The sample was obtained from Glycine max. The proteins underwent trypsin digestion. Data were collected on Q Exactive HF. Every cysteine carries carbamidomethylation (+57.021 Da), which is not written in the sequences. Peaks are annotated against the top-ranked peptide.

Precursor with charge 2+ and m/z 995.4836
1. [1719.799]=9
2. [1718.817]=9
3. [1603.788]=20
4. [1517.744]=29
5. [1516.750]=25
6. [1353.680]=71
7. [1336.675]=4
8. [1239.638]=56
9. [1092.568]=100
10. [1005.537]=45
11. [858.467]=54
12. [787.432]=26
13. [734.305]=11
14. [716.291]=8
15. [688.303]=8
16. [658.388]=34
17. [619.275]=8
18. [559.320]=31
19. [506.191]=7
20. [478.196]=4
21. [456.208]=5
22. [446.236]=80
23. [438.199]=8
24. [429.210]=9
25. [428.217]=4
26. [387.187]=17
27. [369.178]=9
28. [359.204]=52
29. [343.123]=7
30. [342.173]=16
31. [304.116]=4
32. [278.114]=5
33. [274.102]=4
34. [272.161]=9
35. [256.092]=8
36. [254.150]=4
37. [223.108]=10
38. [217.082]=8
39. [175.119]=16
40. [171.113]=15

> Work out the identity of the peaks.
  175.119 y1
  359.204 y3
  446.236 y4
  559.320 y5
  658.388 y6
  787.432 y7
  858.467 y8
  1005.537 y9
  1092.568 y10
  1239.638 y11
  1353.680 y12
  1516.750 y13
  1603.788 y14
  1718.817 y15
  171.113 b2
  272.161 b3
  387.187 b4
  342.173 y3-NH3
  429.210 y4-NH3
  254.150 b3-H2O
  369.178 b4-H2O
  456.208 b5-H2O
  619.275 b6-H2O
  734.305 b7-NH3
  217.082 int. TD
  256.092 int. GTD-H2O
  274.102 int. GTD
  278.114 int. YN
  304.116 int. TDS
  1517.744 y13 M+1

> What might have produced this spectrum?
LGTDSYNFSFAEVLSPSR
Certainty: 0.99
Close rivals: none close

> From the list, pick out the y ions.
y1, y3, y4, y5, y6, y7, y8, y9, y10, y11, y12, y13, y14 and y15.